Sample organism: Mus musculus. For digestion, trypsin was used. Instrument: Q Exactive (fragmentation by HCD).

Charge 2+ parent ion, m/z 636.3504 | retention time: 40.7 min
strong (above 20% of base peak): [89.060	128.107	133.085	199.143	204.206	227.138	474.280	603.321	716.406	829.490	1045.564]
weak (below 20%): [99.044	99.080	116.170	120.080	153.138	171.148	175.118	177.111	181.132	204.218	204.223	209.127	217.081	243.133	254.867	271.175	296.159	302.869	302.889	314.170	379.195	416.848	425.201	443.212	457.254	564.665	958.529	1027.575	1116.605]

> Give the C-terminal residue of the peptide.
Arginine (R).

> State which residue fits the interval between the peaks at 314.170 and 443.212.
Subtraction gives 129.042, which matches the residue mass of glutamate (E) (129.043).

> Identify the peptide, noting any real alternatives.
[Acetyl]-LASELLEWIR
Conf.: 0.90

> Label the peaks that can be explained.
{"y1": 175.12, "y3": 474.28, "y4": 603.32, "y5": 716.41, "y6": 829.49, "y7": 958.53, "y8": 1045.56, "y9": 1116.61, "b2": 227.14, "b3": 314.17, "b4": 443.21, "y2-NH3": 271.18, "y3-NH3": 457.25, "b2-H2O": 209.13, "b3-H2O": 296.16, "b4-H2O": 425.20, "a1": 128.11, "a2": 199.14, "internal SE": 217.08, "internal EL": 243.13}